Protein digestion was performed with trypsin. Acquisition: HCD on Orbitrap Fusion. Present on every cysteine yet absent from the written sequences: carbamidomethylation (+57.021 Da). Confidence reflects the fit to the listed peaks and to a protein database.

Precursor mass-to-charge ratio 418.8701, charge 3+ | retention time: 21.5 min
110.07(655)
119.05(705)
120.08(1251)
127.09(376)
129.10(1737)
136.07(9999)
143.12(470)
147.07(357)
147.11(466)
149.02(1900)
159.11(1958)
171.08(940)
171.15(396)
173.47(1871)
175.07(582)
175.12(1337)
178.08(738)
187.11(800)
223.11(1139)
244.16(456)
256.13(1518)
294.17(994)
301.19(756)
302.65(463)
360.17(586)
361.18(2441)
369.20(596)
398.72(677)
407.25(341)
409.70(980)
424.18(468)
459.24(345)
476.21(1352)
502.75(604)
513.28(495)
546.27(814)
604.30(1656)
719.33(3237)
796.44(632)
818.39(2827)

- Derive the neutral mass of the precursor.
  1253.588 Da, i.e. (m/z − 1.00728) × 3.

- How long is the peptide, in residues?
  The peptide has 11 residues.

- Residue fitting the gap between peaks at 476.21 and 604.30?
  The distance between the peaks is 128.09, which fits the residue mass of lysine (K), 128.09.

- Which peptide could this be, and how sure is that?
  YSSVVDKDGER (very strong)

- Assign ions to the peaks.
  175.12 = y1 | 361.18 = y3 | 476.21 = y4 | 604.30 = y5 | 302.65 = y5^2 | 719.33 = y6 | 360.17 = y6^2 | 818.39 = y7 | 409.70 = y7^2 | 459.24 = y8^2 | 502.75 = y9^2 | 546.27 = y10^2 | 223.11 = a2 | 147.07 = internal SS-CO | 159.11 = internal SV-CO | 175.07 = internal SS | 187.11 = internal SV | 136.07 = Y immonium

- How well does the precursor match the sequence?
  Using the theoretical m/z of 418.8702, one obtains an error of -0.3 ppm.